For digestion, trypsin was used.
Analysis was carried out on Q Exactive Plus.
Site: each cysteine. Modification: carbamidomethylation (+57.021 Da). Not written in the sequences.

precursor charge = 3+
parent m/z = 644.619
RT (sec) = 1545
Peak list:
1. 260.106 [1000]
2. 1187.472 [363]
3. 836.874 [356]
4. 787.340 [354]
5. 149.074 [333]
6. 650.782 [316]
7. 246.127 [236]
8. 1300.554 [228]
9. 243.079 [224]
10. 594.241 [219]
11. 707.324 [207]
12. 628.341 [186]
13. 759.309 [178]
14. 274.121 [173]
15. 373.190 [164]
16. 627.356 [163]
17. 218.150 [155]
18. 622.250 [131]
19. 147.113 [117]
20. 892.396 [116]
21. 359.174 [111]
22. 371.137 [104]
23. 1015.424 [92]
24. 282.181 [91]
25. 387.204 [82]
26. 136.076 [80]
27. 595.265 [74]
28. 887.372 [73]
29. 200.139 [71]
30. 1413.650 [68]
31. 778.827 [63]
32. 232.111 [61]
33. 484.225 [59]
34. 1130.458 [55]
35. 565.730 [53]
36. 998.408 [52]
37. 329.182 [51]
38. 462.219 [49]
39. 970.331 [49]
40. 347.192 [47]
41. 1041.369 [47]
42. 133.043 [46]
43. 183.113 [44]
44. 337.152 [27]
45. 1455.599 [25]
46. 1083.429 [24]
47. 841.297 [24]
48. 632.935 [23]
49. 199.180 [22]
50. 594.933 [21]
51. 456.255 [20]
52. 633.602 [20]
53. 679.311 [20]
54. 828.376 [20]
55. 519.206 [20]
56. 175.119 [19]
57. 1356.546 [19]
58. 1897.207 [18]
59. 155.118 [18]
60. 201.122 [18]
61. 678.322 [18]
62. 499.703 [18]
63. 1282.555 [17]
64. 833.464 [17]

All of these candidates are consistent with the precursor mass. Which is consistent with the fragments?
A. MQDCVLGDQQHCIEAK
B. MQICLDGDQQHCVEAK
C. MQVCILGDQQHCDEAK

Which one? C, MQVCILGDQQHCDEAK. In terms of matched b and y ions, the counts are 5 for A, 6 for B and 21 for C.

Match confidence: 0.99
Matched peaks: immonium C(cam) = 133.04 | y1+ = 147.11 | y2-H2O+ = 200.14 | y2-NH3+ = 201.12 | y2+ = 218.15 | a2+ = 232.11 | b2-NH3+ = 243.08 | internal CI-CO = 246.13 | b2+ = 260.11 | internal CI = 274.12 | y3-H2O+ = 329.18 | y3+ = 347.19 | b3+ = 359.17 | internal VCI = 373.19 | internal CIL = 387.20 | y4+ = 462.22 | y8-NH3++ = 499.70 | b4+ = 519.21 | y9++ = 565.73 | y10++ = 594.24 | y5+ = 622.25 | y11++ = 650.78 | y12++ = 707.32 | y6+ = 759.31 | y13-NH3++ = 778.83 | y13++ = 787.34 | y14++ = 836.87 | y7+ = 887.37 | y15-NH3++ = 892.40 | y8-NH3+ = 998.41 | y8+ = 1015.42 | y9+ = 1130.46 | y10+ = 1187.47 | y11-H2O+ = 1282.56 | y11+ = 1300.55 | y12+ = 1413.65